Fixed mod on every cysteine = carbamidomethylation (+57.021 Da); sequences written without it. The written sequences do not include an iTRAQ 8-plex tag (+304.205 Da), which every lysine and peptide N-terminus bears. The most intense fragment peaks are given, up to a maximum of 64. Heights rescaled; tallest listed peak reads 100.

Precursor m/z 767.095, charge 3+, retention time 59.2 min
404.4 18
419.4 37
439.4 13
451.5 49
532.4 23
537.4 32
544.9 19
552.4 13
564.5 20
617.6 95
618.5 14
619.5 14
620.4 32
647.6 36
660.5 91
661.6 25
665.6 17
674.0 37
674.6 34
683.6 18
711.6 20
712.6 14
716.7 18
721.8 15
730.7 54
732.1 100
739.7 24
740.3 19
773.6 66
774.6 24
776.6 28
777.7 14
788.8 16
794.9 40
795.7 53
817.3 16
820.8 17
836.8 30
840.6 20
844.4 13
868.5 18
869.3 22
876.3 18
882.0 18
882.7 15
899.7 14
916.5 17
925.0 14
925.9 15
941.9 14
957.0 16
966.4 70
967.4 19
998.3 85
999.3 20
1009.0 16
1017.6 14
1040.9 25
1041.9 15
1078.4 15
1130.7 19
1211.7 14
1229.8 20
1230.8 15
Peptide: no confident match
Observed mass: 2298.263 Da

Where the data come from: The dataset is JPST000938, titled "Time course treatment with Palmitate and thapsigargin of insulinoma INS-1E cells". The sample under study is from Rattus rattus. The sample: material: INS-1E insulinoma cells; strain: INS-1E. enzyme=trypsin. Precursors were fragmented using CID; instrument: LTQ Orbitrap Velos. Fragments were measured at unit resolution, so match them within 0.5 m/z.